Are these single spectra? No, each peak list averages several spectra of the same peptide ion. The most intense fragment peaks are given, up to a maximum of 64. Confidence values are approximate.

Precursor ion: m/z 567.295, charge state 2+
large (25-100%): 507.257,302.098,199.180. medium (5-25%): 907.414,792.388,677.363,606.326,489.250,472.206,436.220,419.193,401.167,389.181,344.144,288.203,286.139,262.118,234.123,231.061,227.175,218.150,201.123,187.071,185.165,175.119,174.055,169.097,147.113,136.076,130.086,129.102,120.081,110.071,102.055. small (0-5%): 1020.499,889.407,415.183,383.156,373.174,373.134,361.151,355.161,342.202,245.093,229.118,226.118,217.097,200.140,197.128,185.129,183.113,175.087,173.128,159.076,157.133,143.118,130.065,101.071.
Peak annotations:
| m/z | ion |
|---|---|
| 147.11 | y(1) +K |
| 218.15 | y(2) +A |
| 436.22 | y(3) +W(diox) |
| 507.26 | y(4) +A |
| 606.33 | y(5) +V |
| 677.36 | y(6) +A |
| 792.39 | y(7) +D |
| 907.41 | y(8) +D |
| 1020.50 | y(9) +I |
| 227.18 | b(2) +LI |
| 342.20 | b(3) +D |
| 129.10 | y(1)-18 |
| 130.09 | y(1)-17 |
| 200.14 | y(2)-18 |
| 201.12 | y(2)-17 |
| 419.19 | y(3)-17 |
| 489.25 | y(4)-18 |
| 889.41 | y(8)-18 |
| 199.18 | a(2) |
| 159.08 | internal DA-28 |
| 187.07 | internal DA |
| 229.12 | internal ID |
| 231.06 | internal DD |
| 286.14 | internal DAV |
| 302.10 | internal DDA |
| 344.14 | internal IDD |
| 361.15 | internal AW(diox)A |
| 389.18 | internal VAW(diox) |
| 401.17 | internal DDAV |
| 415.18 | internal IDDA |
Putative peptide: LIDDAVAW(diox)AK 0.99
Matched intensity: 72%
Species: Escherichia coli
Residues whose order the peaks leave open: none

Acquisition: The biological source of the sample is Escherichia coli. These are HCD spectra.